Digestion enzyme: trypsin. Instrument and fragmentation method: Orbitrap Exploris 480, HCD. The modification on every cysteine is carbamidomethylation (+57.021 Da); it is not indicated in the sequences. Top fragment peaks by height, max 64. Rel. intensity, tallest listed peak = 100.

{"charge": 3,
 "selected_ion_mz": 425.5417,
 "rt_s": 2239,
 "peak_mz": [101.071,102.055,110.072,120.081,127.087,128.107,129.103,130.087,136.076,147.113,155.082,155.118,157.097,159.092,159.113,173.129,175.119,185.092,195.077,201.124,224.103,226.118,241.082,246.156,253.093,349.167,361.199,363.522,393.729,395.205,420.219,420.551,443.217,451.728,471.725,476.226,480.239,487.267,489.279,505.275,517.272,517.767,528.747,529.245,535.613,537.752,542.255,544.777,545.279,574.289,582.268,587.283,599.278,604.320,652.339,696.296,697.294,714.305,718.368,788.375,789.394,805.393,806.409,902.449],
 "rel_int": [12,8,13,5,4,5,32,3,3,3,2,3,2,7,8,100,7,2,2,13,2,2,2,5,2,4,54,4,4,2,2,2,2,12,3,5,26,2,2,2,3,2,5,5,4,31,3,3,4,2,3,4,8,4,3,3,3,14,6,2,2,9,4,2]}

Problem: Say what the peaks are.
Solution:
int. GP-CO	127.087
int. GP	155.082
int. PS-CO	157.097
immonium W	159.092
a2	173.129
y1	175.119
int. PS	185.092
b2	201.124
y2	361.199
y7-NH3++	443.217
y7++	451.728
y8-NH3++	471.725
y3	476.226
y8++	480.239
y9-H2O++	528.747
y9-H2O++ isotope	529.245
y9++	537.752
int. PSNKD	542.255
y10++	587.283
y4	604.320
y5	718.368
y6-NH3	788.375
y6	805.393
y7	902.449

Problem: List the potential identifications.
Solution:
1. TVDGPSNKDWR - 0.99

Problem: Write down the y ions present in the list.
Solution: y1, y2, y3, y4, y5, y6, y7, y8, y9 and y10.